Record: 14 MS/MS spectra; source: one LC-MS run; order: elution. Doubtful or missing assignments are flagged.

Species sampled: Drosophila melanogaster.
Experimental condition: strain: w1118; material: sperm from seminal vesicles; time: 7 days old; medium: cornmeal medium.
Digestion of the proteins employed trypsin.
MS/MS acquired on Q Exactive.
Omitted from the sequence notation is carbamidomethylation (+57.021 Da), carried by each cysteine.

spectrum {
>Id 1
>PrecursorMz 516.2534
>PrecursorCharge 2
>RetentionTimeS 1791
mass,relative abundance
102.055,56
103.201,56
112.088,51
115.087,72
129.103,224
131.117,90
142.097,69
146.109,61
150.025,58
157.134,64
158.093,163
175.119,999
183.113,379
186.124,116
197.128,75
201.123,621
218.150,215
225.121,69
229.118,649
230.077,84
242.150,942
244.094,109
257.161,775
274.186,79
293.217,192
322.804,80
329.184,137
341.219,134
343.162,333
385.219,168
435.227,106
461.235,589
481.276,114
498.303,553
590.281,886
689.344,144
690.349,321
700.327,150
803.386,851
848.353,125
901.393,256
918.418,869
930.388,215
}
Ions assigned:
  218.150 y2 +AK
  461.235 y4 +NE
  590.281 y5 +E
  689.344 y6 +V
  803.386 y7 +N
  918.418 y8 +D
  229.118 b2 +LD
  343.162 b3 +N
  129.103 y1-18
  329.184 y3-18
  901.393 y8-17
  201.123 a2
  230.077 int. DN
  244.094 int. EN
  102.055 immonium E
Likeliest peptide: LDNVENEAK - 0.99

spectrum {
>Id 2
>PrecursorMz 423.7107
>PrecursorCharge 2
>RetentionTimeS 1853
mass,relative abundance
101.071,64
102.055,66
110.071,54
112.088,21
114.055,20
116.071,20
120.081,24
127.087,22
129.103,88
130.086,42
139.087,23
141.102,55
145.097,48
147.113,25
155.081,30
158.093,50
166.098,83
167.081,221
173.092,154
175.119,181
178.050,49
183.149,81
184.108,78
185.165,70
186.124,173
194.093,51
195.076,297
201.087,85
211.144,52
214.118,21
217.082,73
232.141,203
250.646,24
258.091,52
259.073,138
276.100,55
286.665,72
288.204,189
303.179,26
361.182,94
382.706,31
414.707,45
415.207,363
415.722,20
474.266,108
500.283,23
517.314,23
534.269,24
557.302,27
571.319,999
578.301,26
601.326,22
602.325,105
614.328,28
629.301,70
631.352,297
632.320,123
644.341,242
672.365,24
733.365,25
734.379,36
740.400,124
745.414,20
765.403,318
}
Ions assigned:
  175.119 y1 +R
  232.141 y2 +G
  361.182 y3 +E
  474.266 y4 +L
  571.319 y5 +P
  276.100 b2 +QM(ox)
  158.093 y1-17
  258.091 b2-18
  259.073 b2-17
  101.071 a1
  414.707 p-18^2
  102.055 immonium E
  112.088 immonium R-17
Likeliest peptide: QM(ox)PLEGR - 0.99

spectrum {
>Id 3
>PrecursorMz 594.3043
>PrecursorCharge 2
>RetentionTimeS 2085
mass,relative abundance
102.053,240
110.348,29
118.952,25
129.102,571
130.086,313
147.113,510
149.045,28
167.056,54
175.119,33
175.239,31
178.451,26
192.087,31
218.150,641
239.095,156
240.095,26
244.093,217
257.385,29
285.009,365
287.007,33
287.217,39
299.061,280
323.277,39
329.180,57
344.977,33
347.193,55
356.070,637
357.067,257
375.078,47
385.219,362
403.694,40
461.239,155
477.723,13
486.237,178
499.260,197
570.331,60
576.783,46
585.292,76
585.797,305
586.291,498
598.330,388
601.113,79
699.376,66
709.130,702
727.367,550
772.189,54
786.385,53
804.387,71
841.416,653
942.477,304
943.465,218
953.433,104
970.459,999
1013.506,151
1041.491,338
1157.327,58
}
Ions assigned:
  147.113 y1 +K
  218.150 y2 +A
  347.193 y3 +E
  461.239 y4 +N
  385.219 b3 +RLD
  499.260 b4 +N
  598.330 b5 +V
  727.367 b6 +E
  841.416 b7 +N
  970.459 b8 +E
  1041.491 b9 +A
  129.102 y1-18
  130.086 y1-17
  329.180 y3-18
  953.433 b8-17
  699.376 a6
  1013.506 a9
  585.797 p-17^2
  244.093 int. EN
  102.053 immonium E
Likeliest peptide: RLDNVENEAK - 0.99

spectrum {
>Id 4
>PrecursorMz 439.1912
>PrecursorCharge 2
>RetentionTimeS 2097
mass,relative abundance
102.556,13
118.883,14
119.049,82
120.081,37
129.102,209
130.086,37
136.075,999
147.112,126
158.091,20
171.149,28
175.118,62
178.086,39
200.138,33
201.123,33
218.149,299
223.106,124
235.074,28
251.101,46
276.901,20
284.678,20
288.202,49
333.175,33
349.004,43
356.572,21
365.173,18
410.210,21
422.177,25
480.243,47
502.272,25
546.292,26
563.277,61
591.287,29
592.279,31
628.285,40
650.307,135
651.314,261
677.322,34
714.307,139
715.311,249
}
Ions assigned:
  147.112 y1 +K
  218.149 y2 +A
  333.175 y3 +D
  480.243 y4 +F
  714.307 y6 +SM(ox)
  251.101 b2 +YS
  129.102 y1-18
  130.086 y1-17
  200.138 y2-18
  201.123 y2-17
  563.277 y5-64
  650.307 y6-64
  223.106 a2
  235.074 int. SM(ox)
  120.081 immonium F
  136.075 immonium Y
Likeliest peptide: YSM(ox)FDAK - 0.99

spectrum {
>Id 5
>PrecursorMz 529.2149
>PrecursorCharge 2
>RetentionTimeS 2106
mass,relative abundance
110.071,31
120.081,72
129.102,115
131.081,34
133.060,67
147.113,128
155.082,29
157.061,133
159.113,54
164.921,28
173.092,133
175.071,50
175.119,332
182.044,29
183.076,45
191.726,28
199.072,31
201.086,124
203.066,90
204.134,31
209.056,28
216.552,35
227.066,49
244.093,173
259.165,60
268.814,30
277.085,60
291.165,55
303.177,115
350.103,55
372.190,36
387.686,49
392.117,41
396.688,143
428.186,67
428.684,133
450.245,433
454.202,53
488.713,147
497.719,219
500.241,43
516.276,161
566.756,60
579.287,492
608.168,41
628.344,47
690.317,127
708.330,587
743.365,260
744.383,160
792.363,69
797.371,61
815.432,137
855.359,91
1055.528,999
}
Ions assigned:
  175.119 y1 +R
  303.177 y2 +Q
  450.245 y3 +F
  579.287 y4 +E
  708.330 y5 +E
  855.359 y6 +M(ox)
  428.186 y6^2
  203.066 b2 +SD
  350.103 b3 +M(ox)
  690.317 y5-18
  175.071 a2
  120.081 immonium F
Likeliest peptide: SDM(ox)EEFQR - 0.99

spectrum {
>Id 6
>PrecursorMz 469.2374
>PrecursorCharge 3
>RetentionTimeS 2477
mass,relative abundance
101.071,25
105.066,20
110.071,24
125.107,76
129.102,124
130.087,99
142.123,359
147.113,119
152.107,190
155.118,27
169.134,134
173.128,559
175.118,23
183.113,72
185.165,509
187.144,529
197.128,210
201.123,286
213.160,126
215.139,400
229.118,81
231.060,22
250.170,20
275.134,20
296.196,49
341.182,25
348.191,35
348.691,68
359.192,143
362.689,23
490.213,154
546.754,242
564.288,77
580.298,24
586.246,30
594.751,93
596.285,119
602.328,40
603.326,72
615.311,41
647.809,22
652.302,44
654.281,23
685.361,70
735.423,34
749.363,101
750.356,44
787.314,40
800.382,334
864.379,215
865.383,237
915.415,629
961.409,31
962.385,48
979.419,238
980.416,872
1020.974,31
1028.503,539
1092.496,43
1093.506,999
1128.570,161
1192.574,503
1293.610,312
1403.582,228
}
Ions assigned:
  147.113 y1 +K
  359.192 y3 +PD
  602.328 y5 +SR
  749.363 y6 +M(ox)
  864.379 y7 +D
  979.419 y8 +D
  490.213 y8^2
  1092.496 y9 +I
  546.754 y9^2
  596.285 y10^2 +V
  215.139 b2 +LT
  129.102 y1-18
  130.087 y1-17
  341.182 y3-18
  685.361 y6-64
  915.415 y8-64
  961.409 y8-18
  962.385 y8-17
  1028.503 y9-64
  564.288 y10-64^2
  197.128 b2-18
  296.196 b3-18
  187.144 a2
  865.383 y7 13C
Likeliest peptide: LTVIDDM(ox)SRPDK - 0.99

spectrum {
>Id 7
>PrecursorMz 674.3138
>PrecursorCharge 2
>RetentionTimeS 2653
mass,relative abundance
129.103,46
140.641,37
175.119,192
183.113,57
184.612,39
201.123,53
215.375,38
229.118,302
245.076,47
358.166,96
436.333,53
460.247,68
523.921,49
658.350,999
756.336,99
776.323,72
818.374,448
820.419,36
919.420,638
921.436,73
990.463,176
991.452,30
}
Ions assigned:
  175.119 y1 +R
  460.247 y4 +GLD
  658.350 y6 +PT
  818.374 y7 +C
  919.420 y8 +T
  990.463 y9 +A
  229.118 b2 +LD
  358.166 b3 +E
  201.123 a2
  245.076 int. DE
Likeliest peptide: LDEATCPTGLDR - 0.99

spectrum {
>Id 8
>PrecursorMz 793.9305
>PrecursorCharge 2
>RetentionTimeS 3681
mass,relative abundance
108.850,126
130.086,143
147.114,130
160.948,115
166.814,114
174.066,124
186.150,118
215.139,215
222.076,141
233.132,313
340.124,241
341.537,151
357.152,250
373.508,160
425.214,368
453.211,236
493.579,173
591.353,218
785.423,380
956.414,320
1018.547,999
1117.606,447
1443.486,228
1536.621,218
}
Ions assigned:
  147.114 y1 +K
  591.353 y5
  1018.547 y9
  1117.606 y10 +V
  357.152 b3 +QNN
  130.086 y1-17
  340.124 b3-17
  453.211 b4-17
  785.423 p-17^2
Likeliest peptide: QNNIVIADQPTFVK - 0.90

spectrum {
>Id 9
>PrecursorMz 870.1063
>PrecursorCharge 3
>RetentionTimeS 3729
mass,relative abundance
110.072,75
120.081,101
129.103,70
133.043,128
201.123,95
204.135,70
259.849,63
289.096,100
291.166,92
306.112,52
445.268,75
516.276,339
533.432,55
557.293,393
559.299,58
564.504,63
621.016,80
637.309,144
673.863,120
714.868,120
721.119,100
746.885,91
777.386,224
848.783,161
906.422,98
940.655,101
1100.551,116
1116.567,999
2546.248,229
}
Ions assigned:
  204.135 y2 +GK
  291.166 y3 +S
  516.276 y5 +PQ
  777.386 y7 +FN
  906.422 y8 +E
  1116.567 y10 +PL
  289.096 b3 +AGC
  129.103 y1-18
  1100.551 b11-18
  201.123 int. VT
  110.072 immonium H
  120.081 immonium F
  133.043 immonium C(cam)
Likeliest peptide: AGCPLHGKPVTVQM(ox)PLEFNPQSGK - 0.90

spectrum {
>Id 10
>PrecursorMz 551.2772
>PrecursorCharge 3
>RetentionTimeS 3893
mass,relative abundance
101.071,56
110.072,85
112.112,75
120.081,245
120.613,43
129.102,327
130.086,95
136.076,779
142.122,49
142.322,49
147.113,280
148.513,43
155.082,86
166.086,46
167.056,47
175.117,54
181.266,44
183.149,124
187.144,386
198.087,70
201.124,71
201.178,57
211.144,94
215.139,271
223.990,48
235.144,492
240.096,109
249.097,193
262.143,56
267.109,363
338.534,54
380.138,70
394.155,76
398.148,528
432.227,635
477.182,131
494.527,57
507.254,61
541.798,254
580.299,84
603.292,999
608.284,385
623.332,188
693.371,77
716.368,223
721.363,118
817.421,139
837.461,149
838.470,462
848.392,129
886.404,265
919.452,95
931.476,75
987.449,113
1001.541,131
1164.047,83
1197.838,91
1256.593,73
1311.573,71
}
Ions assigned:
  147.113 y1 +K
  432.227 y4 +PGM
  603.292 y6 +GN
  716.368 y7 +L
  817.421 y8 +T
  931.476 y9 +N
  693.371 y13^2
  267.109 b2 +EH
  398.148 b3 +M
  608.284 b5 +PI
  721.363 b6 +I
  129.102 y1-18
  130.086 y1-17
  249.097 b2-18
  380.138 b3-18
  155.082 int. PG
  183.149 int. PI-28
  187.144 int. TL-28
  211.144 int. PI
  215.139 int. TL
  110.072 immonium H
Likeliest peptide: EHMPIINTLGNPGMK - 0.90

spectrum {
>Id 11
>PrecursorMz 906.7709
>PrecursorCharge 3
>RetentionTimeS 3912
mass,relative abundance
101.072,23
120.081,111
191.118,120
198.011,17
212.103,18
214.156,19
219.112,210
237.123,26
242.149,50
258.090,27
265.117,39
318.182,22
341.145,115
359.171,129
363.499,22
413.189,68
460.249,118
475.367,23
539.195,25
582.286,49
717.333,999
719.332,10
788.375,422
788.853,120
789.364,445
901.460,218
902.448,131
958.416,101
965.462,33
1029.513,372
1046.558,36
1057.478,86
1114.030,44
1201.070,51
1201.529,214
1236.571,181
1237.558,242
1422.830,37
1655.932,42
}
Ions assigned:
  460.249 y4
  717.333 y6 +PC
  359.171 y6^2
  788.375 y7 +A
  901.460 y8 +I
  1029.513 y9 +Q
  1057.478 y18^2
  1114.030 y19^2 +L
  1201.070 y21^2 +SS
  219.112 b2 +AF
  318.182 b3 +V
  1236.571 b11
  788.853 b14^2 +PNE
  191.118 a2
  212.103 int. PN
  214.156 int. IQ-28
  242.149 int. IQ
  258.090 int. CP
  341.145 int. PNE
  582.286 int. PNEIQ
  101.072 immonium Q
  120.081 immonium F
Likeliest peptide: AFVSSLADRECPNEIQIAPCPSTR - 0.90

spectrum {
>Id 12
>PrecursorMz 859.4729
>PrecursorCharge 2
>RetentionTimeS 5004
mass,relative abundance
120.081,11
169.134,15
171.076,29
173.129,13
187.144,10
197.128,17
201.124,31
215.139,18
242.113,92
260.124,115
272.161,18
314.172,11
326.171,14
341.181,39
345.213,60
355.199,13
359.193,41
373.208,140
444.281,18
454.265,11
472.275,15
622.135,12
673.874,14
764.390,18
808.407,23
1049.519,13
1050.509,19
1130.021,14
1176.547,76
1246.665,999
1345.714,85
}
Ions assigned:
  808.407 y6
  1246.665 y10
  1345.714 y11 +V
  260.124 b3 +TSA
  373.208 b4 +I
  472.275 b5 +V
  171.076 b2-18
  242.113 b3-18
  355.199 b4-18
  454.265 b5-18
  345.213 a4
  444.281 a5
  169.134 int. VP-28
  197.128 int. VP
  272.161 int. SAI
  326.171 int. PVE
  120.081 immonium F
Likeliest peptide: TSAIVPVELNCIVFR - 0.90

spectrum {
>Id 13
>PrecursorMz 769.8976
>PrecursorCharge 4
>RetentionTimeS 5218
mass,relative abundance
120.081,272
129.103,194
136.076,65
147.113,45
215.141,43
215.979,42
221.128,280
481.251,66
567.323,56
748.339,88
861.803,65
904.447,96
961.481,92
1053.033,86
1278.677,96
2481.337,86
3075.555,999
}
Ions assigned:
  147.113 y1 +K
  961.481 y8
  481.251 y8^2
  1278.677 y11 +FGL
  904.447 y16^2
  1053.033 y19^2 +PSI
  129.103 y1-18
  221.128 a2
  120.081 immonium F
Likeliest peptide: TFMDHVLKPSIEAVTEFGLAEKEQTQK - 0.60; other - 0.40

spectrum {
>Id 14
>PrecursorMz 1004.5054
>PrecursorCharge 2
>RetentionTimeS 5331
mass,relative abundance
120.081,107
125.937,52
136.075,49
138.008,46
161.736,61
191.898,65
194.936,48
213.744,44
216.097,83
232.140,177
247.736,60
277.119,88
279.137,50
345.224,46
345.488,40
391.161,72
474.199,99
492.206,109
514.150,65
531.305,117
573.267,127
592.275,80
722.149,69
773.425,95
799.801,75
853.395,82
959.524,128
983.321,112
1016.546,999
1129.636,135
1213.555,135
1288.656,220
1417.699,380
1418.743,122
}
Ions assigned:
  232.140 y2 +GR
  345.224 y3 +L
  531.305 y4 +W
  773.425 y6 +EL
  959.524 y8 +SV
  1016.546 y9 +G
  1129.636 y10 +L
  1417.699 y12 +QC
  277.119 b2 +FE
  391.161 b3 +N
  492.206 b4 +T
  474.199 b4-18
  573.267 b5-18
  216.097 int. NT
  120.081 immonium F
Likeliest peptide: FENTVQCLGSVELWLGR - 0.99